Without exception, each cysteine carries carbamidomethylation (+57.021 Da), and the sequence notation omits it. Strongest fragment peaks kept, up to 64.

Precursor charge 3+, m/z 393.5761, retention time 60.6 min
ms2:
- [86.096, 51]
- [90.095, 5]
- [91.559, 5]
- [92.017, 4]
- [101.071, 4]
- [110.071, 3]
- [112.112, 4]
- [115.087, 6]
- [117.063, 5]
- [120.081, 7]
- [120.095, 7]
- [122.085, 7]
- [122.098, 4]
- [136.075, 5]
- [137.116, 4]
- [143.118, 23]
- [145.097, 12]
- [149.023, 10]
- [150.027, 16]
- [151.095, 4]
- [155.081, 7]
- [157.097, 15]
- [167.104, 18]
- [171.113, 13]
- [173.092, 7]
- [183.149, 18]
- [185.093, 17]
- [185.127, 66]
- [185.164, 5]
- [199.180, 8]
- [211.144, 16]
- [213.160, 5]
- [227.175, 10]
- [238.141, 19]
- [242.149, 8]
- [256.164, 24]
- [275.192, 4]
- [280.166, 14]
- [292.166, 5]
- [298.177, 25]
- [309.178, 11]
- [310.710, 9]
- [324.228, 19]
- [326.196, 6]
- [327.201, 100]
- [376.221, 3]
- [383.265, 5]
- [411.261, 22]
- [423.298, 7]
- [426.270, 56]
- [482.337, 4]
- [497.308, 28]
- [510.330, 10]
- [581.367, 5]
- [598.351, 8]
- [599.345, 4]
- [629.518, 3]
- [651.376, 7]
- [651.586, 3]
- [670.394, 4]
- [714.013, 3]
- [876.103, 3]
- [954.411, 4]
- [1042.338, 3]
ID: SPILVATAVAAR[Label:13C(6)15N(4)]
Assignment confidence: high
Monoisotopic mass: 1177.7058 Da | Share of listed intensity explained: 76% | Bonds covered: 10 of 11 | Neutral mass: 1177.706 Da | Order taken from the database: S1-P2
Matched peaks:
86.096 → Imm-L/I
143.118 → internal VA-CO
145.097 → internal AT-CO
155.081 → internal AT-H2O
157.097 → a2
171.113 → internal VA
173.092 → internal AT
183.149 → internal PI-CO
185.093 → b2
185.127 → y1
185.164 → internal LV-CO
199.180 → internal IL-CO
211.144 → internal PI
213.160 → internal LV
227.175 → internal IL
242.149 → internal AVA
256.164 → y2
280.166 → b3-H2O
298.177 → b3
324.228 → internal PIL
326.196 → y7-H2O++
327.201 → y3
376.221 → y8-NH3++
383.265 → a4
411.261 → b4
423.298 → internal PILV
426.270 → y4
482.337 → a5
497.308 → y5
510.330 → b5
581.367 → b6
598.351 → y6
651.376 → y7-H2O

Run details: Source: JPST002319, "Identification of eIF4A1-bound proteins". Material from Homo sapiens was analysed. Digestion: trypsin. Tandem mass spectra were obtained on Q Exactive.